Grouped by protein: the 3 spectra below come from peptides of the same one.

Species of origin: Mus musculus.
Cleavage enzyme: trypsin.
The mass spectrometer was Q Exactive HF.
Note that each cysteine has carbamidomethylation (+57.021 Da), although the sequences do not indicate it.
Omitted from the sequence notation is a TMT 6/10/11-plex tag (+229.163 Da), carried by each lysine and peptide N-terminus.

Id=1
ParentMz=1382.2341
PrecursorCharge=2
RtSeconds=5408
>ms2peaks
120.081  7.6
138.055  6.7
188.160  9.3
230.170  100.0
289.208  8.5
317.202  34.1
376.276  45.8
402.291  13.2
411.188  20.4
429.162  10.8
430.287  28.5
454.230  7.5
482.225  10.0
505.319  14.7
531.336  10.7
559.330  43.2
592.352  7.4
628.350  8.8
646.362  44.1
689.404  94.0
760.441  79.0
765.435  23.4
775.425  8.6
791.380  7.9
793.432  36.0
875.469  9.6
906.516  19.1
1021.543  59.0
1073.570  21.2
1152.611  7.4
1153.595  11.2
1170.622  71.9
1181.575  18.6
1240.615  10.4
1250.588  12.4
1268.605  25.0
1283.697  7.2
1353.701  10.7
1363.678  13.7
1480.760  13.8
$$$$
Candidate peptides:
* SLESFLDCSLVLPPTDAPSEK (confidence 99%)
Annotated peaks:
  120.08 imm. F
  230.17 whole tag
  289.21 a_1
  317.20 b_1
  376.28 y_1
  402.29 a_2
  411.19 int. PPTD
  430.29 b_2
  482.23 int. PPTDA
  505.32 y_2
  531.34 a_3
  559.33 b_3
  592.35 y_3
  628.35 b_4-H2O
  646.36 b_4
  689.40 y_4
  760.44 y_5
  765.44 a_5
  775.43 b_5-H2O
  793.43 b_5
  875.47 y_6
  906.52 b_6
  1021.54 b_7
  1073.57 y_8
  1152.61 y_9-H2O
  1153.60 y_9-NH3
  1170.62 y_9
  1181.58 b_8
  1240.62 a_9
  1250.59 b_9-H2O
  1268.61 b_9
  1283.70 y_10
  1363.68 b_10-H2O
  1480.76 b_11

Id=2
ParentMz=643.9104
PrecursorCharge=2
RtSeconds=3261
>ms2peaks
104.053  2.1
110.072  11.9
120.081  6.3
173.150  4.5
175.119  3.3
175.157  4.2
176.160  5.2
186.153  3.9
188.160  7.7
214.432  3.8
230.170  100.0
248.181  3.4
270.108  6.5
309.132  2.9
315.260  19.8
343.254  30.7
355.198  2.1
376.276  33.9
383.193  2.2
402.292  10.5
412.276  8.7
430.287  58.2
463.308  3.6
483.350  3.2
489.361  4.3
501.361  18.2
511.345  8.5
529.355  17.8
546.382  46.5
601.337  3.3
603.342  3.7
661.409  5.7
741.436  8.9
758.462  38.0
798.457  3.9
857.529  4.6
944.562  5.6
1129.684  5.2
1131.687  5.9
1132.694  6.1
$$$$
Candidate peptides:
* LSVPDGLK (confidence 99%)
Annotated peaks:
  230.17 whole tag
  270.11 int. PDG
  315.26 a_1
  343.25 b_1
  376.28 y_1
  383.19 int. PDGL
  402.29 a_2
  412.28 b_2-H2O
  430.29 b_2
  489.36 y_2
  501.36 a_3
  511.35 b_3-H2O
  529.36 b_3
  546.38 y_3
  661.41 y_4
  741.44 b_5
  758.46 y_5
  798.46 b_6
  857.53 y_6
  944.56 y_7

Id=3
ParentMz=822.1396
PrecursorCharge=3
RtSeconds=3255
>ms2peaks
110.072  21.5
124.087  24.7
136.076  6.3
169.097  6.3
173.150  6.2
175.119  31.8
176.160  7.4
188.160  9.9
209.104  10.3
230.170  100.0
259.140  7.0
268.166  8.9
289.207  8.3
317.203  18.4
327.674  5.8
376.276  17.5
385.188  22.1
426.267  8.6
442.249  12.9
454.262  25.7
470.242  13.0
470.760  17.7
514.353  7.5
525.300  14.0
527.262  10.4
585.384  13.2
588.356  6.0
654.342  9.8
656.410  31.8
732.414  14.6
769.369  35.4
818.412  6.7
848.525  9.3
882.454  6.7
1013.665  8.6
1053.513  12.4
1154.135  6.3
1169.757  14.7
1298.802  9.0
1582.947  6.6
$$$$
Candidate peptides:
* SHAEDLGNLEGVKPAVLTR (confidence 99%)
Annotated peaks:
  110.07 imm. H
  169.10 int. PA
  175.12 y_1
  209.10 int. HA
  230.17 whole tag
  259.14 y_2-NH3
  268.17 int. PAV
  289.21 a_1
  317.20 b_1
  327.67 b_4 2+
  385.19 b_5 2+
  426.27 a_2
  454.26 b_2
  470.24 b_7 2+
  514.35 int. GVK
  525.30 b_3
  527.26 b_8 2+
  585.38 y_9 2+
  654.34 b_4
  656.41 y_6
  769.37 b_5
  848.53 y_14 2+
  882.45 b_6
  1013.67 y_7
  1053.51 b_8
  1169.76 y_9
  1298.80 y_10
  1582.95 y_13

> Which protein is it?
Band 3 anion transport protein (Slc4a1, P04919).

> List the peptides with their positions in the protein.
SHAEDLGNLEGVKPAVLTR (176-194), SLESFLDCSLVLPPTDAPSEK (323-343), LSVPDGLK (650-657).

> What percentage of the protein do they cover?
Of the 929 residues in the protein, the peptides cover 48, or 5%.